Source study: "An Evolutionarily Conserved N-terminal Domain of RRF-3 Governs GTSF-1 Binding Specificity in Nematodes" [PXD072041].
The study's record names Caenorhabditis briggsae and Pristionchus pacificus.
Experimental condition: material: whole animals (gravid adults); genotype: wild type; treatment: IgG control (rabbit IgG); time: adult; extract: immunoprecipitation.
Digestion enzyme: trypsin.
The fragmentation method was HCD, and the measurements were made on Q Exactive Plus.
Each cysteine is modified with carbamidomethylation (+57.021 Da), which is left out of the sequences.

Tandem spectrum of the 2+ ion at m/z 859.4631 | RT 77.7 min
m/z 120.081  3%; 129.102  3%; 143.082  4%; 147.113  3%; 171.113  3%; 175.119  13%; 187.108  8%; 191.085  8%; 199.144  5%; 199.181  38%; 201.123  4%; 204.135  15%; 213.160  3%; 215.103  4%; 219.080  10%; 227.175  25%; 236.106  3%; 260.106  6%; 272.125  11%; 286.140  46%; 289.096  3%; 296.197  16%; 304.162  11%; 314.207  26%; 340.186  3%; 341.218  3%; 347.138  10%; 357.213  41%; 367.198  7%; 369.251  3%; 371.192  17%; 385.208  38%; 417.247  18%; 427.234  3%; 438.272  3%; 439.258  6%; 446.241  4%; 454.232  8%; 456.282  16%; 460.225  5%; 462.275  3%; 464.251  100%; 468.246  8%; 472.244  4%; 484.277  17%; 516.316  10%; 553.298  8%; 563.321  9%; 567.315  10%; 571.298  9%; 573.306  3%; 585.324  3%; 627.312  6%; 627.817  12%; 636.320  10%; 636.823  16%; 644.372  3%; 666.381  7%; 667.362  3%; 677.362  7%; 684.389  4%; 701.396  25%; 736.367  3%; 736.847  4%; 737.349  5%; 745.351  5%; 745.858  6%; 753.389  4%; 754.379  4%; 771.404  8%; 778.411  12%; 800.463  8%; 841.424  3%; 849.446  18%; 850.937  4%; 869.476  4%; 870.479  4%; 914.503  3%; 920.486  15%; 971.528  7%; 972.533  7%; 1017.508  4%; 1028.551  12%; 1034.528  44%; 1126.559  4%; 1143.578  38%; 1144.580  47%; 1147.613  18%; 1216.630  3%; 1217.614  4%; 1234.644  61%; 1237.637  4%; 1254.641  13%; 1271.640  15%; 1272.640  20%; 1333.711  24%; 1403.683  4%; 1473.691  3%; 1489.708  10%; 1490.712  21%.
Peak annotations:
y4 464.251
y12 1234.644
b3 286.140
y10 1034.528
a4 357.213
b4 385.208
y13 1333.711
y11 1147.613
y8 849.446
internal-GDVV 371.192
b5 484.277
a5 456.282
y2 204.135
y9 920.486
y7 778.411
internal-GDV 272.125
y5 563.321
b6-H2O 553.298
y2-NH3 187.108
b7-H2O 666.381
y6 677.362
y3 367.198
internal-VV 199.144
y12-NH3 1217.614
y4-H2O 446.241
internal-SI 201.123
b13-NH3 1237.637
b7 684.389
b9 iso1 870.479
b9 869.476
y10-NH3 1017.508
internal-DV 215.103
internal-AA 143.082
y1 147.113
y1-H2O 129.102
y13^2 667.362
b2 171.113
y12-H2O 1216.630
Ranking: {"LGDVVSINAATNVPYGK": "99%"}
Molecular formula: C76H124N20O25; Precursor mass error: +4.1 ppm; Bonds covered: 15 of 16; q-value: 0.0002; Protein match: vesicle-fusing ATPase (WBGene00097739, A0A454Y2F2); Taxon: Pristionchus pacificus; Observed mass: 1716.912 Da; Order not fixed by the main ion series: L1-G2